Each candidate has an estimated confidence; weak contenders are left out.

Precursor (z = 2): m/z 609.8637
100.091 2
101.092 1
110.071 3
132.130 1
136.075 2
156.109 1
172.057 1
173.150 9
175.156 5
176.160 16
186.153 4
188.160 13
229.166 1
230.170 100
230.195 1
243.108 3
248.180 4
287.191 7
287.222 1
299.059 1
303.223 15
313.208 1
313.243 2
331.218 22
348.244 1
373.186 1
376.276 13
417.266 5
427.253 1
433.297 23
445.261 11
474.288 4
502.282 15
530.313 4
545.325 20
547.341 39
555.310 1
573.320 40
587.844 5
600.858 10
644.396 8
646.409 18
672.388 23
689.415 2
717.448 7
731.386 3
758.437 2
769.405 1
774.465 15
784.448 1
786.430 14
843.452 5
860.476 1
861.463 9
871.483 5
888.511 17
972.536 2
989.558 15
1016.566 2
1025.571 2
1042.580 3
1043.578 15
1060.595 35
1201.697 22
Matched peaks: {"y1": 376.28, "y2": 433.30, "y3": 547.34, "y4": 646.41, "y5": 717.45, "y6": 774.47, "y7": 888.51, "b1": 331.22, "b2": 445.26, "b3": 502.28, "b4": 573.32, "b5": 672.39, "b6": 786.43, "b7": 843.45, "y3-NH3": 530.31, "y7-NH3": 871.48, "b2-H2O": 427.25, "b4-H2O": 555.31, "b6-NH3": 769.41, "a1": 303.22, "a2": 417.27, "a3": 474.29, "a4": 545.33, "a5": 644.40, "a6": 758.44, "precursor-H2O 2+": 600.86, "internal-NGA": 243.11, "whole tag": 230.17}
Possible peptides: {"(+229.16)-TNGAVNGK(+229.16)": "high, 99%"}
Chemical formula: C46[13C]8H93N13[15N]2O16 | Calculated mass: 1217.7134 Da | Explained intensity: 69% | Cleavages seen: 7 of 7 | Protein match: Lysosomal acid glucosylceramidase (GBA1, P04062) | Location: 226-233 | Organism: Homo sapiens | Order taken from the database: none

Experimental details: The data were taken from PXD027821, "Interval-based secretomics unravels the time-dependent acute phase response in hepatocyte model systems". The sample was sourced from Homo sapiens. Secretomes dried, processed by SP3, digested with trypsin/LysC, TMT-labelled, pooled, high-pH reversed-phase fractionated into 8 fractions; nanoLC C18 50 cm, DDA on Q Exactive Plus or Orbitrap Fusion Lumos. Sample conditions: material: secretome (cell culture supernatant). Digestion protease: trypsin.